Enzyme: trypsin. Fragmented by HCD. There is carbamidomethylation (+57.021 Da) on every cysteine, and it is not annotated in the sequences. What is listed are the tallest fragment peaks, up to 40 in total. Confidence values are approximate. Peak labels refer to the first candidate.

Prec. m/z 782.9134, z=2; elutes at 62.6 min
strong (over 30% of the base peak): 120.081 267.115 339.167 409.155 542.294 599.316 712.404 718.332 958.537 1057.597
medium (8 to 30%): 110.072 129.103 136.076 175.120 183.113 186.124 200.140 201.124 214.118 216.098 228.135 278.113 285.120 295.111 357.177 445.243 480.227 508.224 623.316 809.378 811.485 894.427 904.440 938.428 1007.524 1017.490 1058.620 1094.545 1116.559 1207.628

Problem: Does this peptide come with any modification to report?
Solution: Negative.

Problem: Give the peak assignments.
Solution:
445.24	y5+
542.29	y6+ +P
599.32	y7+ +G
712.40	y8+ +L
958.54	y10+ +FV
1057.60	y11+ +V
295.11	b2+ +MY
409.16	b3+ +N
508.22	b4+ +V
129.10	y1-H2O+
186.12	y2-H2O+
267.12	a2+
480.23	a4+
214.12	int NV
278.11	int YN
339.17	int PPGS
120.08	immonium F
136.08	immonium Y

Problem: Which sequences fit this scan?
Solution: MYNVVFVLGPPGSGK, 0.99
Apparently also in the isolation window: EVQLSLTSTWGSQK [z=2] - b3+ 357.18, y8+ 894.43, y9+ 1007.52, y10+ 1094.55, y11+ 1207.63